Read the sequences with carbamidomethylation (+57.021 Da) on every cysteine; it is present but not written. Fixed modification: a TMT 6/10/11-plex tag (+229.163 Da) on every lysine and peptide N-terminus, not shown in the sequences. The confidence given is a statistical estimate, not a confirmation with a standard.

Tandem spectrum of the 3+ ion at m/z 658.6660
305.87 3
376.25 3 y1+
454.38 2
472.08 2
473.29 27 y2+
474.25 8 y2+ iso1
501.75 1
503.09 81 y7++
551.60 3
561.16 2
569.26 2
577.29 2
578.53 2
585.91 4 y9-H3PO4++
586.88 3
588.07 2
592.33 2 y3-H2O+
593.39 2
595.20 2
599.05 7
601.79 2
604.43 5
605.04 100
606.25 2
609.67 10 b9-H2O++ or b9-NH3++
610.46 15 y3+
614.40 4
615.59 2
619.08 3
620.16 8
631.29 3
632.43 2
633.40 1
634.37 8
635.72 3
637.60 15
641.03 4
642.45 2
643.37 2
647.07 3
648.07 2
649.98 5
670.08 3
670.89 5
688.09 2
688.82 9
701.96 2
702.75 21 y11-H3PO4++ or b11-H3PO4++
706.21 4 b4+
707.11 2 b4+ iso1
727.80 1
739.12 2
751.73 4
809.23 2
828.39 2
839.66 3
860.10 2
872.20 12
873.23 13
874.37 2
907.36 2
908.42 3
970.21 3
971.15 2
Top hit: ELM[Oxidation]SPS[Phospho]PPAEHPK
ID confidence: 0.70
Alternatives: ELM[Oxidation]S[Phospho]PSPPAEHPK (0.30)
Source protein: Proline and serine-rich protein 2 (Proser2, Q8C5R2)
Species: Mus musculus
Measured neutral mass: 1972.976 Da

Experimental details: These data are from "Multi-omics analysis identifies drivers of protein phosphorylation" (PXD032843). The sample material stems from Mus musculus. The digest was prepared with trypsin. Fragmented using CID. Expect fragment mass errors of up to 0.5 m/z.